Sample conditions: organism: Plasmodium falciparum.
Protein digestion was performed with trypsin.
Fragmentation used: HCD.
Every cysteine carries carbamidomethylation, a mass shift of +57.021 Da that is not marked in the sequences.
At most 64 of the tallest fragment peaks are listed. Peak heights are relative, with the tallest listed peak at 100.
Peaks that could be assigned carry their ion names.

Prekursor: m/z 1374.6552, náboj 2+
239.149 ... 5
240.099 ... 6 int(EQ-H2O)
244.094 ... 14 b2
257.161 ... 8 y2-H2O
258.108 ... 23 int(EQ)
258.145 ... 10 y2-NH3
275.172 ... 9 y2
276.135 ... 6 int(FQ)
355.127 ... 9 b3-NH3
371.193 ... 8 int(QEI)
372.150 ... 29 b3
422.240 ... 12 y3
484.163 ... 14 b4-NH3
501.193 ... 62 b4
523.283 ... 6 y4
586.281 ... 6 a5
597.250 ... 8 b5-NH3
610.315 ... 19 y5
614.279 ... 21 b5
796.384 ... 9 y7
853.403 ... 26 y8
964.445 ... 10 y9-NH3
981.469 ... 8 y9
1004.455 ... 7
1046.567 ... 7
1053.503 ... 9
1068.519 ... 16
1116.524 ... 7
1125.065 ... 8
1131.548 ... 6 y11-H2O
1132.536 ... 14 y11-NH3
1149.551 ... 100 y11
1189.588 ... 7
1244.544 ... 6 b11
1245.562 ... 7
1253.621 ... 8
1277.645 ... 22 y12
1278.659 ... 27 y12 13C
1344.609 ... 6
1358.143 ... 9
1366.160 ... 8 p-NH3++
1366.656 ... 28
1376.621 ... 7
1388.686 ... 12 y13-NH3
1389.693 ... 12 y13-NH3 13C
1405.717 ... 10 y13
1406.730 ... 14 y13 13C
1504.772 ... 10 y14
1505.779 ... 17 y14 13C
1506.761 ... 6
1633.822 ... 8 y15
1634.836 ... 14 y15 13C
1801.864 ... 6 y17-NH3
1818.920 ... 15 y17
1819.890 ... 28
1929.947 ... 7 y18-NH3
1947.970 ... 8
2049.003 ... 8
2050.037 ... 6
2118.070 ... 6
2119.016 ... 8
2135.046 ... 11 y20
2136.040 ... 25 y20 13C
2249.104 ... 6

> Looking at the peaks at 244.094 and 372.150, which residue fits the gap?
Gap of 128.056 observed, consistent with residue mass 128.059 for glutamine (Q).

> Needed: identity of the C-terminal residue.
Residue: lysine (K).

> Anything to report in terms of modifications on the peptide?
Negative.

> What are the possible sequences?
  NEQEISTQGQEVQKPAQGGESTFQK	near certain

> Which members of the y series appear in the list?
y2, y3, y4, y5, y7, y8, y9, y11, y12, y13, y14, y15, y17 and y20.

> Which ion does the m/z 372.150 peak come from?
m/z 372.150 is due to b3, that is, the first 3 residues (NEQ), charge 1+.

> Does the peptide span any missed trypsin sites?
Count: 0.

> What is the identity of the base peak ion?
What appears at m/z 1149.551 is y11, namely the last 11 residues (PAQGGESTFQK), charge 1+.